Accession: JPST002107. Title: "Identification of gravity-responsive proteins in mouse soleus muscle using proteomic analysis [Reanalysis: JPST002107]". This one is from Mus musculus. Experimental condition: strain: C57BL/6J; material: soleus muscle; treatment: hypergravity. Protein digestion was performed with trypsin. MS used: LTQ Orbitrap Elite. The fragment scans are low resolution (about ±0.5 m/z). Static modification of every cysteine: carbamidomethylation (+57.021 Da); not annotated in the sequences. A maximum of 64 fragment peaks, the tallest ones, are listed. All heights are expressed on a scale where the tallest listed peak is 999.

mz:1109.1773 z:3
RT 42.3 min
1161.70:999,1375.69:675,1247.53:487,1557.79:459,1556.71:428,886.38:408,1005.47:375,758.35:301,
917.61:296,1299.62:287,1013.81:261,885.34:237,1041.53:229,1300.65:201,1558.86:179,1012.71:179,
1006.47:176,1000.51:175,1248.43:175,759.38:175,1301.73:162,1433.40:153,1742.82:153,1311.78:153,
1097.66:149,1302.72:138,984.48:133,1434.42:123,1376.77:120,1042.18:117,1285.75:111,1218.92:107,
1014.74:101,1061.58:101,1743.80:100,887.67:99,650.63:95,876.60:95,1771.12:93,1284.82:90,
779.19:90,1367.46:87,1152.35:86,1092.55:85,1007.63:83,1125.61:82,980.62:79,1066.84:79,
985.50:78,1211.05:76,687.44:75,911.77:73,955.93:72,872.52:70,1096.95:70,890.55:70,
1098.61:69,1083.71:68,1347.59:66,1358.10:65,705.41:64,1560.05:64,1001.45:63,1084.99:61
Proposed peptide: GFSGLDGAKGDAGPAGPKGEP(ox)GSP(ox)GENGAP(ox)GQMGPR
Confidence in the match: very weak, 35%
Labelled peaks: 687.44 -> b8-H2O+ | 705.41 -> b8+ | 758.35 -> y7+ | 759.38 -> y7+ isotope | 876.60 -> b20-H2O++ | 885.34 -> b20++ | 886.38 -> y9+ | 890.55 -> b10+ | 984.48 -> y20++ | 1000.51 -> y10+ | 1001.45 -> y10+ isotope | 1005.47 -> b11+ | 1006.47 -> b11+ isotope | 1041.53 -> y34+++ | 1061.58 -> b24-H2O++ | 1096.95 -> y23++ | 1125.61 -> y24++ | 1218.92 -> y26++ | 1247.53 -> y27++ | 1284.82 -> b29++ | 1299.62 -> y13+ | 1300.65 -> y13+ isotope | 1556.71 -> y16+ | 1557.79 -> y16+ isotope | 1742.82 -> y18+ | 1743.80 -> y18+ isotope